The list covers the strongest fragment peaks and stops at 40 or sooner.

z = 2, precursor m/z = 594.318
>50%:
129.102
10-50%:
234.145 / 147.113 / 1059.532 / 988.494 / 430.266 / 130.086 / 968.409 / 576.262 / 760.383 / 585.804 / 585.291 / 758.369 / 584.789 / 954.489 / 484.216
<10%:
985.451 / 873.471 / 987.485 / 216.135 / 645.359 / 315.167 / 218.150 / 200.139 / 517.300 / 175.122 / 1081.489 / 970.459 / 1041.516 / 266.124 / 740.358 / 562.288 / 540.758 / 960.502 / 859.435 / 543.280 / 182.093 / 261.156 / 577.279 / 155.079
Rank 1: KADIDQSPVSK
P(correct): 0.99
Could also be: none
Elemental formula: C50H86N14O19
Calculated mass: 1186.6194 Da
Share of listed intensity explained: 68%
Backbone bonds with an ion: 9 of 10
Matched peaks:
y1-H2O: 129.102
y1-NH3: 130.086
y1: 147.113
b2: 200.139
y2-H2O: 216.135
y2: 234.145
b3: 315.167
y4: 430.266
y5: 517.300
b5: 543.280
precursor-NH3^2+: 585.804
y6: 645.359
b7-H2O: 740.358
b7: 758.369
y7: 760.383
y8: 873.471
b9: 954.489
y9: 988.494
b10: 1041.516
y10: 1059.532

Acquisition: Experimental condition: strain: H9c2. For digestion, trypsin was used. Note that fragmentation was by HCD.